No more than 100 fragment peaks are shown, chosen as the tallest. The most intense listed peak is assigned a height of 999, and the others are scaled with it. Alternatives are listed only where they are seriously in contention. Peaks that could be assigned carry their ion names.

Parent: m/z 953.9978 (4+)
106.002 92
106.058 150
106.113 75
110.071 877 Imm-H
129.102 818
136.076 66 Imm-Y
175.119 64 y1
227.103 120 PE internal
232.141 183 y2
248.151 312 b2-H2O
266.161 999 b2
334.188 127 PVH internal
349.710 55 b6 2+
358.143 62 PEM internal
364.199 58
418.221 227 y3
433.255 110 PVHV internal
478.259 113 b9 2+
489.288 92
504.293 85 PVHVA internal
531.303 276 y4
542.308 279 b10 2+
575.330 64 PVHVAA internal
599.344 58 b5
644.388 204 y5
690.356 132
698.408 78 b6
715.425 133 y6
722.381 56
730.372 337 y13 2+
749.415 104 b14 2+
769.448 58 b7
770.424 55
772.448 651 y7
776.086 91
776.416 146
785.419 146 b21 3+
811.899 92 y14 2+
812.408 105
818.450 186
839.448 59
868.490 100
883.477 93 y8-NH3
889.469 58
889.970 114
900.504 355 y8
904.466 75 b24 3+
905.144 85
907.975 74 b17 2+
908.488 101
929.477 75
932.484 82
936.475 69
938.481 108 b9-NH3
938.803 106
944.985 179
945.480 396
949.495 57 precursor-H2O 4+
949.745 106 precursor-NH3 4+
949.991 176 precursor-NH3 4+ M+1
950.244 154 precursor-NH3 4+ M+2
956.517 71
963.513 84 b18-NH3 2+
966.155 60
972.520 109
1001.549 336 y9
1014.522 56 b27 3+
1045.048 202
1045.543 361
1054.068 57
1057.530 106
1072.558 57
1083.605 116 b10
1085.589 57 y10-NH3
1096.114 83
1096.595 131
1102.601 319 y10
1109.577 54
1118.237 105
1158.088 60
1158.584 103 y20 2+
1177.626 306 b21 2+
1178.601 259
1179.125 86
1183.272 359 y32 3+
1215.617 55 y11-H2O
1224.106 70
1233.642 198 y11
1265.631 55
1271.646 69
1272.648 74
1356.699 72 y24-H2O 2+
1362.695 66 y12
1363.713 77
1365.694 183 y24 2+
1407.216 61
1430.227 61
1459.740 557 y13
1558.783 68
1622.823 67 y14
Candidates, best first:
1. HKPVHVAADKPGFLSTEKTFYPEMTTQGAILWGR (98%)
Mods: none
Molecular formula: C175H266N46O48S
Calculated monoisotopic mass: 3811.9508 Da
Mass error: +3.0 ppm
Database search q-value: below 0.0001
Protein: PEGA domain-containing protein (Amuc_1752, B2UML4)
Protein positions: 59-92
Species: Akkermansia muciniphila

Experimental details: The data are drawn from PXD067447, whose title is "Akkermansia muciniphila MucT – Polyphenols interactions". Taxonomy: Akkermansia muciniphila ATCC BAA-835. Sample details: strain: MucT (ATCC BAA-835); material: cells; medium: basal medium; treatment: vehicle control; time: 21 h. Digestion was done with trypsin. Acquisition: HCD on Orbitrap Exploris 480.